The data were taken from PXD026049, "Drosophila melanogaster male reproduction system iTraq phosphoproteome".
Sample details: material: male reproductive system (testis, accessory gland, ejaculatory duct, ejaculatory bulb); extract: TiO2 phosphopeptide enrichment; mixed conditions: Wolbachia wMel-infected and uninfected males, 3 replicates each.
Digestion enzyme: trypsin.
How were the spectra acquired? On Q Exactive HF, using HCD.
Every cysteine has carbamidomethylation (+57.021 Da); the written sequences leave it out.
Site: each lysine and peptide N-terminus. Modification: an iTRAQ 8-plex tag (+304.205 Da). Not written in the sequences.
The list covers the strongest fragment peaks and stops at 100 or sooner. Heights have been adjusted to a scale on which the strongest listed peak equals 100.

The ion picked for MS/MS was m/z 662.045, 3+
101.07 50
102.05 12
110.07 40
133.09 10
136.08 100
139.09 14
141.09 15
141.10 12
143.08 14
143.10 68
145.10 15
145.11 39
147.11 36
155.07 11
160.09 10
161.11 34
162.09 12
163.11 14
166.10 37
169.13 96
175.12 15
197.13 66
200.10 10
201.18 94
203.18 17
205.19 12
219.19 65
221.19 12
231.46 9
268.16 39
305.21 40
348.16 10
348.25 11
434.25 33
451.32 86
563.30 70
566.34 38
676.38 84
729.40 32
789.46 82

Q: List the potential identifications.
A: EEIIPVAAQYDK, probability 99%

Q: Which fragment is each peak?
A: 136.08 [imm Y], 451.32 [y1], 676.38 [b3], 789.46 [b4], 563.30 [b2], 101.07 [imm Q], 305.21 [tag ion], 268.16 [internal PVA], 566.34 [y2], 434.25 [b1], 729.40 [y3], 102.05 [imm E]

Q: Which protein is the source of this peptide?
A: Medium-chain specific acyl-CoA dehydrogenase, mitochondrial (Mcad, Q9VSA3), residues 54 to 65.

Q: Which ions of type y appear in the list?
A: y1, y2 and y3.